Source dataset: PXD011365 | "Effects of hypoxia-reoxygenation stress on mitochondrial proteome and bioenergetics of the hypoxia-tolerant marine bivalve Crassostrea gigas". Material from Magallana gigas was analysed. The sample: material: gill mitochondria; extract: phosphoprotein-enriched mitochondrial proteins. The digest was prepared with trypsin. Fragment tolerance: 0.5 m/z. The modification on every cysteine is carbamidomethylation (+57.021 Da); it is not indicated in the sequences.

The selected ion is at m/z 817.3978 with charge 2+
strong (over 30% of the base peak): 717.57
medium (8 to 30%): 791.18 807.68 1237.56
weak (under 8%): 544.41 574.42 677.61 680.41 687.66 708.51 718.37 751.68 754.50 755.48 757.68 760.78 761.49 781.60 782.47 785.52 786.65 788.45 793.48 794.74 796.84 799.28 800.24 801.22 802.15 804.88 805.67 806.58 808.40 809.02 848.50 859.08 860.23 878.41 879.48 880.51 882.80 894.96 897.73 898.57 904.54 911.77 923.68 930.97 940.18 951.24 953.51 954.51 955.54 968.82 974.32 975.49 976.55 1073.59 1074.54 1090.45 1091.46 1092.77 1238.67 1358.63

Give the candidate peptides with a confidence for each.
ISPVFDDNDELIEK 0.99

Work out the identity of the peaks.
717.57 y12^2, 808.40 prec-H2O^2, 1090.45 y9, 1091.46 y9+i, 1237.56 y10, 1238.67 y10+i

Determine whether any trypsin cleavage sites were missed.
Count: 0.

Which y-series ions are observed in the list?
y9, y10 and y12.

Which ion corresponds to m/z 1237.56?
That's y10 at m/z 1237.56, in other words the last 10 residues (FDDNDELIEK), charge 1+.

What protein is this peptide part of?
Dynein axonemal heavy chain 7 (CGI_10012096, K1QKQ9), residues 623 to 636 (other genes whose proteins hold it: 4).